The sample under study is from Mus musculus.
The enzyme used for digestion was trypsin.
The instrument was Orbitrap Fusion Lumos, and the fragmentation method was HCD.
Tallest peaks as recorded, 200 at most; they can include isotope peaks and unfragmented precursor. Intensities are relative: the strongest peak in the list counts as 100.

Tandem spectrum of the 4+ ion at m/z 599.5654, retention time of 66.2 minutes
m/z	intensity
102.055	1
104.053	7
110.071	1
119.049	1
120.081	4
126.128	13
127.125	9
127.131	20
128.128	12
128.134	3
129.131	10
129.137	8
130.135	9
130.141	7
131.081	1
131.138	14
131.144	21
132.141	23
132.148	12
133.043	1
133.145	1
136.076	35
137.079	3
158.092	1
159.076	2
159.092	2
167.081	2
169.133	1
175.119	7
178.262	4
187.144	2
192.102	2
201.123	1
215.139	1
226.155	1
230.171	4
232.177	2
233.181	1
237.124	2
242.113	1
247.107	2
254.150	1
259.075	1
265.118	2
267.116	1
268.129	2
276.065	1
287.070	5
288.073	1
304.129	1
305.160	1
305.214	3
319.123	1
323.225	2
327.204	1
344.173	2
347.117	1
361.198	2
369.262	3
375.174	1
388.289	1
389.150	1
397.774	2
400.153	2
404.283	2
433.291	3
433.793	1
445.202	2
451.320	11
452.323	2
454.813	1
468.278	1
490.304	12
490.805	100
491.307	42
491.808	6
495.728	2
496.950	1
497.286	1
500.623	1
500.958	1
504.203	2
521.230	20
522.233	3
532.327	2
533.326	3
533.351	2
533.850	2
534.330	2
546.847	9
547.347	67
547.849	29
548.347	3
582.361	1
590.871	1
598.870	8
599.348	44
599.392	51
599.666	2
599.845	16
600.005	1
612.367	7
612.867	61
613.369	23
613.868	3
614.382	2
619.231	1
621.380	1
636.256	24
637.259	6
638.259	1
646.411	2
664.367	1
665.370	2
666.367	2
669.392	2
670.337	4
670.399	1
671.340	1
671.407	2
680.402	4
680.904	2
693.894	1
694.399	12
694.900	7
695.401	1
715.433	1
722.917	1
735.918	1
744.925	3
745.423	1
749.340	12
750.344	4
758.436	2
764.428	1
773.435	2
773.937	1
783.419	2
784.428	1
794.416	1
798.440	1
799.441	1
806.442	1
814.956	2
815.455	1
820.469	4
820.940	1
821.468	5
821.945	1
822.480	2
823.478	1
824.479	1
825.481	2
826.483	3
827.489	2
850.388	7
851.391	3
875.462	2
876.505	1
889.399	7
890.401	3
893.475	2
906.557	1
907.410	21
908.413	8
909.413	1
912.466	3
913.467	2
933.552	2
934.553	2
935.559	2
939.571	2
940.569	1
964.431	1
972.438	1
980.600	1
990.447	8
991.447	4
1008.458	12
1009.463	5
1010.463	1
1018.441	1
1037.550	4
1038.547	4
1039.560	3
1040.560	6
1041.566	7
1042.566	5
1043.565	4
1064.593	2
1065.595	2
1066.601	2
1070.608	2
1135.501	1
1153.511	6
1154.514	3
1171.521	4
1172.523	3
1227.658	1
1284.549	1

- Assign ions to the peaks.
  104.053 = Imm-M, 126.128 = reporter, 127.125 = reporter, 127.131 = reporter, 128.128 = reporter, 128.134 = reporter, 129.131 = reporter, 129.137 = reporter, 130.135 = reporter, 130.141 = reporter, 131.081 = int. TG-CO, 131.138 = reporter, 131.144 = reporter, 132.141 = reporter, 132.148 = reporter, 133.043 = Imm-C(cam), 133.145 = reporter, 136.076 = Imm-Y, 137.079 = Imm-Y isotope, 158.092 = y1-NH3, 159.076 = int. TG, 159.092 = Imm-W, 175.119 = y1, 187.144 = int. TL-CO, 215.139 = int. TL, 237.124 = int. YT-CO, 247.107 = int. YT-H2O, 265.118 = int. YT, 276.065 = int. DC(+57.02), 305.214 = tag ion, 319.123 = int. C(+57.02)W-CO, 344.173 = y2-NH3, 347.117 = int. C(+57.02)W, 361.198 = y2, 369.262 = b1²⁺, 375.174 = y5²⁺, 389.150 = int. LDC(+57.02), 397.774 = b2²⁺, 433.291 = b3²⁺, 433.793 = b3²⁺ isotope, 445.202 = y7-H2O²⁺, 490.805 = b4²⁺, 491.307 = b4²⁺ isotope, 491.808 = b4²⁺ 2nd isotope, 495.728 = y8-H2O²⁺, 504.203 = y3-NH3, 521.230 = y3, 522.233 = y3 isotope, 547.347 = b5²⁺, 547.849 = b5²⁺ isotope, 548.347 = b5²⁺ 2nd isotope, 612.867 = b6²⁺, 613.369 = b6²⁺ isotope, 613.868 = b6²⁺ 2nd isotope, 619.231 = y4-NH3, 636.256 = y4, 637.259 = y4 isotope, 638.259 = y4 2nd isotope, 694.399 = b7²⁺, 694.900 = b7²⁺ isotope, 695.401 = b7²⁺ 2nd isotope, 735.918 = b8-H2O²⁺, 744.925 = b8²⁺, 745.423 = b8²⁺ isotope, 749.340 = y5, 750.344 = y5 isotope, 764.428 = b9-H2O²⁺, 773.435 = b9²⁺, 773.937 = b9²⁺ isotope, 814.956 = b10-H2O²⁺, 815.455 = b10-H2O²⁺ isotope, 850.388 = y6, 851.391 = y6 isotope, 889.399 = y7-H2O, 890.401 = y7-H2O isotope, 907.410 = y7, 908.413 = y7 isotope, 909.413 = y7 2nd isotope, 980.600 = b4, 990.447 = y8-H2O, 991.447 = y8-H2O isotope, 1008.458 = y8, 1009.463 = y8 isotope, 1010.463 = y8 2nd isotope, 1153.511 = y9-H2O, 1154.514 = y9-H2O isotope, 1171.521 = y9, 1172.523 = y9 isotope, 1284.549 = y10-H2O

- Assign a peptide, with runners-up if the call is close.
  (+304.21)-K(+304.21)GADIMYTGTLDC(+57.02)WR 0.99

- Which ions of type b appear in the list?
  b1, b2, b3, b4, b5, b6, b7, b8 and b9.

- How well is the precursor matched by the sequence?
  Referenced to the computed m/z of 599.5653, the error is +0.2 ppm.

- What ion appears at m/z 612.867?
  m/z 612.867, ion b6²⁺, the first 6 residues (KGADIM), charge 2+.

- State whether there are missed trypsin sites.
  It contains 1, located after K1.